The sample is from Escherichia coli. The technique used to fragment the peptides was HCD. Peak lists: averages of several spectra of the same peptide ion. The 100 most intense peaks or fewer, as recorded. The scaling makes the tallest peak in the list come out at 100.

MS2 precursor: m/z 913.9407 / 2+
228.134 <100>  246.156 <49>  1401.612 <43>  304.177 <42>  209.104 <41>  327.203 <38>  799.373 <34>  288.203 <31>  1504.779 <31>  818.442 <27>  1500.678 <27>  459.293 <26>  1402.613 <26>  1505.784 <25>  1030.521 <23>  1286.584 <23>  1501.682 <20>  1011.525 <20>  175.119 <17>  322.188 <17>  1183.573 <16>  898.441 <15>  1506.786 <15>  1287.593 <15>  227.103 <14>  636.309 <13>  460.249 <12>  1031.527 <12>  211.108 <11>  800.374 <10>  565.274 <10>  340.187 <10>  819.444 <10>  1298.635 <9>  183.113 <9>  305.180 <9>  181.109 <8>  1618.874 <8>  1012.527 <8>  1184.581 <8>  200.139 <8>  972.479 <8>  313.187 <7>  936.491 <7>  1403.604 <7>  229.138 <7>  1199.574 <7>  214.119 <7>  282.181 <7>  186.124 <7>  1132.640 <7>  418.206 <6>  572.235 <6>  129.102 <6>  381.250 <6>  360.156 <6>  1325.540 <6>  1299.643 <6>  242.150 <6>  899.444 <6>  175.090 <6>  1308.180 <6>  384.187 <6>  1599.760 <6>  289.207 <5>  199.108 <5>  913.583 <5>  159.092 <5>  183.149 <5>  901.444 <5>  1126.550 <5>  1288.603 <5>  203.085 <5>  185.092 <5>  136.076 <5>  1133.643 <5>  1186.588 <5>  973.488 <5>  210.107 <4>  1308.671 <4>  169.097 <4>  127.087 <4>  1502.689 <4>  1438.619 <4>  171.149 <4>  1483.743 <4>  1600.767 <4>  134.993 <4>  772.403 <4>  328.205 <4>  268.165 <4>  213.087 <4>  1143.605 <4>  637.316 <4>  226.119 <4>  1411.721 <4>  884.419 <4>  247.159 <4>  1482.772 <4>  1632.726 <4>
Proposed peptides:
* LNVVDCGDLVYAFGDAR (confidence 99%)
Monoisotopic mass: 1825.8669 Da; Matched intensity: 50%; Cleavages seen: 14 of 16; Residues whose order the peaks leave open: L1-N2, G14-D15
Ion assignments: 175.12 [y1 +R] | 246.16 [y2 +A] | 418.21 [y4 +GD] | 565.27 [y5 +F] | 636.31 [y6 +A] | 799.37 [y7 +Y] | 898.44 [y8 +V] | 1011.53 [y9 +L] | 1126.55 [y10 +D] | 1183.57 [y11 +G] | 1286.58 [y12 +C] | 1401.61 [y13 +D] | 1500.68 [y14 +V] | 1599.76 [y15 +V] | 228.13 [b2 +LN] | 327.20 [b3 +V] | 211.11 [b2-NH3] | 200.14 [a2] | 186.12 [int. NV-CO] | 214.12 [int. NV] | 313.19 [int. NVV] | 136.08 [imm Y] | 229.14 [b2 isotope] | 247.16 [y2 isotope] | 328.21 [b3 isotope] | 637.32 [y6 isotope] | 800.37 [y7 isotope] | 899.44 [y8 isotope] | 1012.53 [y9 isotope] | 1184.58 [y11 isotope] | 1287.59 [y12 isotope] | 1288.60 [y12 2nd isotope] | 1402.61 [y13 isotope] | 1403.60 [y13 2nd isotope] | 1501.68 [y14 isotope] | 1502.69 [y14 2nd isotope] | 1600.77 [y15 isotope]